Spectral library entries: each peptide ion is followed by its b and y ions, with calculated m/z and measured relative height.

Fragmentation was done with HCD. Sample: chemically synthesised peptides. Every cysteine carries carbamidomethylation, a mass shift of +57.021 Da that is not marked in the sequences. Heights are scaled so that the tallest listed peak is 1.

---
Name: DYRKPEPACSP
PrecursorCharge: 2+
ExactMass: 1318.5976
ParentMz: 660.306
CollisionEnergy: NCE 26
MZ: [116.071,203.103,363.133,435.199,479.243,531.223,559.258,563.294,602.774,757.319,789.389,885.413,886.442,957.479,1117.510,1204.542]
i: [0.050,0.090,0.040,0.020,0.030,0.100,0.260,0.050,1.000,0.030,0.150,0.020,0.010,0.060,0.040,0.020]
ann: ["y1","y2","y3","b3","b8 2+","y5","b9 2+","b4","b10 2+","y7","b6","y8","b7","b8","b9","b10"]

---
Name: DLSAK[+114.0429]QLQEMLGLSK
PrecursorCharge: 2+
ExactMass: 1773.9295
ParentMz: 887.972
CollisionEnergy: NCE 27
MZ: [147.113,229.118,234.145,316.150,347.229,387.187,404.250,517.334,629.325,648.375,694.882,730.401,757.384,773.917,777.417,830.459,870.468,905.476,998.527,1018.560,1127.569,1146.619,1258.610,1371.694,1388.757,1428.715,1459.794,1541.799,1546.826]
i: [0.140,0.190,0.510,0.120,0.100,0.060,0.560,0.230,0.310,0.260,0.520,0.360,0.610,0.840,0.360,0.140,0.410,0.520,0.110,0.710,0.070,1.000,0.130,0.170,0.260,0.070,0.090,0.070,0.120]
ann: ["y1","b2","y2","b3","y3","b4","y4","y5","b5","y6","y11 2+","y12 2+","b6","y13 2+","y7","y14 2+","b7","y8","b8","y9","b9","y10","b10","b11","y11","b12","y12","b13","y13"]

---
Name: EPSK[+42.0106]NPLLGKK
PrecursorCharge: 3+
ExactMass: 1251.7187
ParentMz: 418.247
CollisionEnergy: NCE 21
MZ: [147.113,223.160,275.208,328.229,332.229,348.172,385.250,445.313,470.303,513.819,558.397,562.345,598.283,655.450,769.493,808.420]
i: [0.040,0.050,0.020,0.340,0.210,0.020,0.290,1.000,0.210,0.970,0.070,0.050,0.080,0.090,0.040,0.010]
ann: ["y1","y4 2+","y2","y6 2+","y3","b6 2+","y7 2+","y4","y8 2+","y9 2+","y5","y10 2+","b5","y6","y7","b7"]

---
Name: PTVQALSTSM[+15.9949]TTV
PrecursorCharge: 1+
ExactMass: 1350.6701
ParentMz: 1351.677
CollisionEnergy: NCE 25
MZ: [298.176,426.235,497.272,554.249,610.356,655.297,697.388,742.329,798.436,855.413,885.468,926.450,1032.503,1054.509,1133.551,1153.577,1234.598]
i: [0.050,0.260,0.480,0.050,1.000,0.040,0.430,0.190,0.270,0.290,0.230,0.170,0.300,0.170,0.460,0.050,0.300]
ann: ["b3","b4","b5","y5","b6","y6","b7","y7","b8","y8","b9","y9","b10","y10","b11","y11","b12"]

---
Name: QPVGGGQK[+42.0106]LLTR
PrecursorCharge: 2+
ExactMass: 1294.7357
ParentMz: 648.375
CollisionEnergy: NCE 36
MZ: [175.119,226.119,276.167,325.187,389.251,496.251,502.335,672.440,800.499,857.520,914.542,971.563,1070.632]
i: [0.380,0.550,0.190,0.080,0.180,0.020,0.220,0.240,0.080,0.200,0.230,1.000,0.560]
ann: ["y1","b2","y2","b3","y3","b6","y4","y5","y6","y7","y8","y9","y10"]

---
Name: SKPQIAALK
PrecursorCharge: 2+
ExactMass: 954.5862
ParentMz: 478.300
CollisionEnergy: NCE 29
MZ: [147.113,216.134,260.197,331.234,370.737,402.271,434.784,515.355,643.414,740.466,809.488]
i: [0.070,0.230,0.020,0.020,0.380,0.050,0.030,0.080,0.050,1.000,0.020]
ann: ["y1","b2","y2","y3","y7 2+","y4","y8 2+","y5","y6","y7","b8"]

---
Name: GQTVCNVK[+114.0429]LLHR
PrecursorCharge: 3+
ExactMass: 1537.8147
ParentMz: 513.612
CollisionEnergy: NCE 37
MZ: [156.593,175.119,186.087,287.135,312.178,425.262,440.280,497.301,538.346,577.317,780.484,879.552,993.595,1153.626]
i: [0.060,0.630,0.470,0.090,0.560,0.560,0.130,0.080,1.000,0.370,0.830,0.340,0.380,0.450]
ann: ["y2 2+","y1","b2","b3","y2","y3","y6 2+","y7 2+","y4","y8 2+","y5","y6","y7","y8"]

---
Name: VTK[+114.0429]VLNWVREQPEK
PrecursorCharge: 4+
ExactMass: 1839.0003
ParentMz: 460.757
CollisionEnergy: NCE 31
MZ: [147.113,187.108,201.123,276.155,373.208,393.709,443.243,501.267,536.283,542.330,547.302,580.985,593.304,630.309,649.846,699.380,734.407,786.410,885.479,1071.558,1185.601]
i: [0.320,0.030,0.170,0.030,0.300,0.070,0.560,0.030,0.670,0.150,0.140,0.240,1.000,0.030,0.640,0.640,0.180,0.100,0.090,0.030,0.030]
ann: ["y1","y3 2+","b2","y2","y3","y6 2+","y7 2+","y4","y8 2+","b4","y12 3+","y13 3+","y9 2+","y5","y10 2+","y11 2+","b11 2+","y6","y7","y8","y9"]